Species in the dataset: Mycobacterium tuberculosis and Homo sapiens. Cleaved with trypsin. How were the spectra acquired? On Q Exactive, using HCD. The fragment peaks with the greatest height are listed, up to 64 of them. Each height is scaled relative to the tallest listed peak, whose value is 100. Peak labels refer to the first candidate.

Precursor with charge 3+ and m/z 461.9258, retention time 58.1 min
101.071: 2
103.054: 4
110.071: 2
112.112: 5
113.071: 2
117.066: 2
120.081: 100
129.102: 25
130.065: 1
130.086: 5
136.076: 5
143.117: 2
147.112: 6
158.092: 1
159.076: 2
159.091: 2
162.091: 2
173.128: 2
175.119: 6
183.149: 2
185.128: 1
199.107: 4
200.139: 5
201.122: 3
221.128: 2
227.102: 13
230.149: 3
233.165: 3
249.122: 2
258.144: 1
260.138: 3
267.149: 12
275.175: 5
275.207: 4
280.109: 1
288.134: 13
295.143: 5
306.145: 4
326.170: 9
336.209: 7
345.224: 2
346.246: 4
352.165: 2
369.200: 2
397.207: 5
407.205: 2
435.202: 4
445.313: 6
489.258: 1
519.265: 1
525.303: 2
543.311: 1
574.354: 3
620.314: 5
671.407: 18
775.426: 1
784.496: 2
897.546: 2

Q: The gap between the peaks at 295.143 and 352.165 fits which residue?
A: Difference 57.022, in line with glycine (G) (residue mass 57.021).

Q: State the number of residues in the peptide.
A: 12 residues.

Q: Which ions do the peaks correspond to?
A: immonium F (120.081), y(1)-18 (129.102), y(1)-17 (130.086), y(1) (147.112), internal GT (159.076), internal PE-28 (199.107), internal AK (200.139), internal TF-28 (221.128), internal PE (227.102), internal TF (249.122), a(2) (267.149), y(2) (275.207), internal FGT-18 (288.134), b(2) (295.143), internal FGT (306.145), internal PEV (326.170), y(6)^2 (336.209), y(3) (346.246), b(3) (352.165), internal PEVA (397.207), b(4)-18 (435.202), y(4) (445.313), internal PEVAK (525.303), y(5) (574.354), y(6) (671.407), y(7) (784.496)

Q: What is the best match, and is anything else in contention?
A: {"FFGTFLPEVAKK": "99%"}